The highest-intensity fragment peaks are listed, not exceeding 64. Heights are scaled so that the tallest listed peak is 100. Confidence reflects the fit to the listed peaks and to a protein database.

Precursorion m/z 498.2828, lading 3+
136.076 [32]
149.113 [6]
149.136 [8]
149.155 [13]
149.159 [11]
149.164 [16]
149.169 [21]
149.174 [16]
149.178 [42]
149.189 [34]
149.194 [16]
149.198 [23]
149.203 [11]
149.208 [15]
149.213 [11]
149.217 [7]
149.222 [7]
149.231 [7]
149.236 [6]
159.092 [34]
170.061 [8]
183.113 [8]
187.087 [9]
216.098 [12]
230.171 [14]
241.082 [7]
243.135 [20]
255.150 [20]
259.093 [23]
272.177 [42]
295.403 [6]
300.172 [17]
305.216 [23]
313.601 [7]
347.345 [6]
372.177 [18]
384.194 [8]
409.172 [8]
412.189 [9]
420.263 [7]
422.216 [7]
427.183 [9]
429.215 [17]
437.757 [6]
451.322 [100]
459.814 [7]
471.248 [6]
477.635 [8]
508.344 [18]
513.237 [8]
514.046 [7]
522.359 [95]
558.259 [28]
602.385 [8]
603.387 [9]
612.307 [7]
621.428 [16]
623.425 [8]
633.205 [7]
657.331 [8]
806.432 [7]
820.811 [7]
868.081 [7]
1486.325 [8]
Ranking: {"WLEEVSQVAK[TMTpro]": "confident"}
Mods: a TMTpro tag on K10
Elemental formula: C62[13C]7H110N14[15N]2O20
Explained intensity: 40%
From protein: Numb-like protein (Numbl, O08919)
Location: 416-425
Observed mass: 1491.827 Da
Residues whose order the peaks leave open: W1-L2, S6-Q7
Assigned peaks:
mz,ion
159.092,immonium W
272.177,a2
300.172,b2
305.216,intact tag
372.177,LEE internal
429.215,b3
451.322,y1
471.248,LEEV internal
522.359,y2
558.259,b4
621.428,y3
657.331,b5

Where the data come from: This one is from Mus musculus. Protein digestion was performed with trypsin. Instrument for these spectra: Orbitrap Fusion.